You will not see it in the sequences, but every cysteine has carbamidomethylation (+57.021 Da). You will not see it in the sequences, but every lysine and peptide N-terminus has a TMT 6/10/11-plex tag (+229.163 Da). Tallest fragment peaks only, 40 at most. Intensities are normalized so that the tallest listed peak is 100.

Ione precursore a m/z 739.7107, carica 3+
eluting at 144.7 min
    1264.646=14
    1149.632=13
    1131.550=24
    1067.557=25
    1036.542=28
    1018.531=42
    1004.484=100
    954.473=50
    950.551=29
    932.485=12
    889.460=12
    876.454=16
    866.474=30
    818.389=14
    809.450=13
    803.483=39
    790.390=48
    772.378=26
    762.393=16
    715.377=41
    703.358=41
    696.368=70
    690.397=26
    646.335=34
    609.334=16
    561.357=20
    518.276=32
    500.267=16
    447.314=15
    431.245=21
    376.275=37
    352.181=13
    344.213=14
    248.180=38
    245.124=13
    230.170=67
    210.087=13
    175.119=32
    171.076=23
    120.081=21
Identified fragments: imm F (120.081), y1 (175.119), whole tag (230.170), y2-NH3 (245.124), b1 (344.213), b2 (431.245), b3-H2O (500.267), b3 (518.276), y5 (609.334), b4 (646.335), y6 (696.368), b5 (703.358), a6 (762.393), b6-H2O (772.378), b6 (790.390), y7 (809.450), y8 (866.474), b7 (889.460), b8 (1004.484), y10-CH4SO (1036.542), y11-CH4SO (1149.632), y12-CH4SO (1264.646)
Peptide: NSSQGSVDLSM[Oxidation]GLSSFISR - fairly confident, 90%
PTMs: oxidation on M11 | Formula: C89[13C]4H154N25[15N]O34S | Precursor error: +7.1 ppm | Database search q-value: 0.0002 | Organism: Homo sapiens
Probably mixed in: GM[Oxidation]TPGEAEIHFLENAK, 3+, precursor 740.05. Ions: y1 (376.275), y2 (447.314), y3 (561.357), y4 (690.397), y5 (803.483), b6 (818.389), y6 (950.551), b9 (1131.550)

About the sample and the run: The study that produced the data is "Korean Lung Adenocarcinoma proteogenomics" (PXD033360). Sample organism: Homo sapiens. Sample conditions: material: lung tissue; clinical group: never-smoker lung adenocarcinoma without EGFR or ALK alteration; extract: tryptic peptides, high-pH reversed-phase fraction, global proteome; fraction: 4. The peptides result from digestion with trypsin. Instrument used: Q Exactive. Fragmentation used: HCD.